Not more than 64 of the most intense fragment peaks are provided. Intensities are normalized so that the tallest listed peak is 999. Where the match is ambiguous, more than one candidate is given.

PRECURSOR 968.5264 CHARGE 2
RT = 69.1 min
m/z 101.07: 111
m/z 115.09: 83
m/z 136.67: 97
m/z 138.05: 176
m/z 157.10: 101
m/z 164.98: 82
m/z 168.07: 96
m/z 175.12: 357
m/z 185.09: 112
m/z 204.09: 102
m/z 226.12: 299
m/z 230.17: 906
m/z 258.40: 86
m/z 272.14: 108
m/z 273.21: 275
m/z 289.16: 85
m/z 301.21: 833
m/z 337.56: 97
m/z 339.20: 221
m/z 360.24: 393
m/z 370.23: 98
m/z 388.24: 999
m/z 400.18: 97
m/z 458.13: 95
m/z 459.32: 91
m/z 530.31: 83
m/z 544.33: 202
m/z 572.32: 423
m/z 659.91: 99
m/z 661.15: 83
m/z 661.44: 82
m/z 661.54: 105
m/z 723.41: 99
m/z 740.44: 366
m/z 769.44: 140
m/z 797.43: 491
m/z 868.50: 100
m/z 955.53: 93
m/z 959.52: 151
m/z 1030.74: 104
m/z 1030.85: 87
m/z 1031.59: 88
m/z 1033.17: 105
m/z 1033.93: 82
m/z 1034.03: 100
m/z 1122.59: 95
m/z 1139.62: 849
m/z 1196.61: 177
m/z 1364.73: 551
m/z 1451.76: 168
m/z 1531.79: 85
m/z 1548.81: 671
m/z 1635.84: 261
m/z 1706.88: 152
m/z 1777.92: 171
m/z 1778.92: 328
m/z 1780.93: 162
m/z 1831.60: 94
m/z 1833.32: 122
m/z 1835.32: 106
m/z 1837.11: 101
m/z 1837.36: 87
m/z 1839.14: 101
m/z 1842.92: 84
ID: [+229.1629]-ASPSPQPSSQPLQINR
Estimated probability: 99%
Formula: C80[13C]4H139N24[15N]O27
Theoretical neutral mass: 1935.0377 Da
Mass error: +0.3 ppm
Matched intensity: 74%
Bond coverage: 11 of 15
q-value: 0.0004
Protein: Echinoderm microtubule-associated protein-like 4 (Eml4, Q3UMY5)
Annotation:
* 175.12 = y1
* 289.16 = y2
* 530.31 = y4
* 740.44 = y6
* 868.50 = y7
* 955.53 = y8
* 1139.62 = y10
* 1364.73 = y12
* 1451.76 = y13
* 1548.81 = y14
* 1635.84 = y15
* 301.21 = b1
* 388.24 = b2
* 572.32 = b4
* 797.43 = b6
* 1196.61 = b10
* 272.14 = y2-NH3
* 723.41 = y6-NH3
* 1122.59 = y10-NH3
* 1531.79 = y14-NH3
* 370.23 = b2-H2O
* 273.21 = a1
* 360.24 = a2
* 544.33 = a4
* 769.44 = a6
* 959.52 = prec-H2O^2+
* 157.10 = internal SP-CO
* 185.09 = internal SP
* 226.12 = internal PQ
* 339.20 = internal QPL
* 400.18 = internal QPSS
* 101.07 = imm(Q)
* 230.17 = intact tag

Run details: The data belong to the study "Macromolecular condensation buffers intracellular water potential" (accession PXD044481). Sample from Mus musculus. Sample conditions: material: primary lung fibroblasts; tmt channels: control, hypoosmotic, hyperosmotic, low temperature, high temperature (duplicates) mixed in one run. The sample was digested using trypsin. The spectra come from Q Exactive, and fragmentation was by HCD.